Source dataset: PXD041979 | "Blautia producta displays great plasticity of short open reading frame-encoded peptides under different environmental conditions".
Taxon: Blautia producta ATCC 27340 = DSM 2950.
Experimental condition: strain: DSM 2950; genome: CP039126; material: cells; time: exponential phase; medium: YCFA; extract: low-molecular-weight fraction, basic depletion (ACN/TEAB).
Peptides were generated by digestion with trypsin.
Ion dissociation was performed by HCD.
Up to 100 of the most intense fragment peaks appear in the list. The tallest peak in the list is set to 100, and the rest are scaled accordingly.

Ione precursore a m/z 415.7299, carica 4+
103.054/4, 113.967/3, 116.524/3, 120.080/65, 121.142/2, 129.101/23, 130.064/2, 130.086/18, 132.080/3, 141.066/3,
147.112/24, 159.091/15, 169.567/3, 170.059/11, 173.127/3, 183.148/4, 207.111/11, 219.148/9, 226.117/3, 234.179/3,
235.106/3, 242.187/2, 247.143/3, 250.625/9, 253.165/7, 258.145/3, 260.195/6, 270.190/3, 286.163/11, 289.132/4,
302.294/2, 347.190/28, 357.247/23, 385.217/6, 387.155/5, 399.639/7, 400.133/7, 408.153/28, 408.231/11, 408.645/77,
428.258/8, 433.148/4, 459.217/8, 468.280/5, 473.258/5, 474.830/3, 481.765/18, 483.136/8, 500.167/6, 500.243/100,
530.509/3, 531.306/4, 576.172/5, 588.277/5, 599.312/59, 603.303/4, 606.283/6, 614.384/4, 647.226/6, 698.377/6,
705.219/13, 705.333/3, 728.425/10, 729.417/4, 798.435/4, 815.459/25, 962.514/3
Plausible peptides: {"IRDDVVFSNKEPLK": 0.90}
Modifications: none
Chemical formula: C74H122N20O23
Precursor error: -5.2 ppm
Share of listed intensity explained: 59%
Cleavages seen: 11 of 13
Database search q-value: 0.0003
From protein: ABC transporter substrate-binding protein (GXM18_23320, A0ABX6JDH6)
Position in protein: 121-134
Organism: Blautia producta
Peak labels: 500.243 b4; 120.080 immonium F; 599.312 b5; 815.459 y7; 147.112 y1; 357.247 y3; 129.101 y1-H2O; 130.086 y1-NH3; 481.765 y8++; 408.231 y7++; 207.111 int FS-CO; 728.425 y6; 250.625 b4++; 219.148 int VF-CO; 459.217 int SNKE; 253.165 b2-NH3; 260.195 y2; 698.377 b6; 385.217 b3; 468.280 y4-H2O; 614.384 y5; 798.435 y7-NH3; 258.145 int KE; 270.190 b2; 235.106 int FS; 247.143 int VF